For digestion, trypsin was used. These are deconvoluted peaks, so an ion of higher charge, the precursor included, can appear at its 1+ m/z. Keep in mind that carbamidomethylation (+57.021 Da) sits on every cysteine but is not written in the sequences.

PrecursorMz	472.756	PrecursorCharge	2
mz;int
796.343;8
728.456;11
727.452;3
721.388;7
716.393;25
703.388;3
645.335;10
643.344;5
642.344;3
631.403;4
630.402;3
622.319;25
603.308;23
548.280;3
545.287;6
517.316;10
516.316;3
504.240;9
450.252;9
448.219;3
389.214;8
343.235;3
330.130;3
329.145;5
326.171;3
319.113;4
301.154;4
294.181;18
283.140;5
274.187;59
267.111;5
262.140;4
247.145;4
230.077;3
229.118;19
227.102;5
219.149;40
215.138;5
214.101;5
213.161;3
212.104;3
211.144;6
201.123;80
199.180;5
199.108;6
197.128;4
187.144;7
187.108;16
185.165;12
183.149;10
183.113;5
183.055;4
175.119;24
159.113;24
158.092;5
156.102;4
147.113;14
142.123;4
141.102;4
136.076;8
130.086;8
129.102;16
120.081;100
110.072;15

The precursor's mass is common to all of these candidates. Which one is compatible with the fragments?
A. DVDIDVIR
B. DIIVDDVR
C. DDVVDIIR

It's B: DIIVDDVR.

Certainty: very strong
Fragment ions:
158.092  y1-NH3
175.119  y1
201.123  a2
229.118  b2
274.187  y2
330.130  internal-VDD
389.214  y3
504.240  y4
603.308  y5
716.393  y6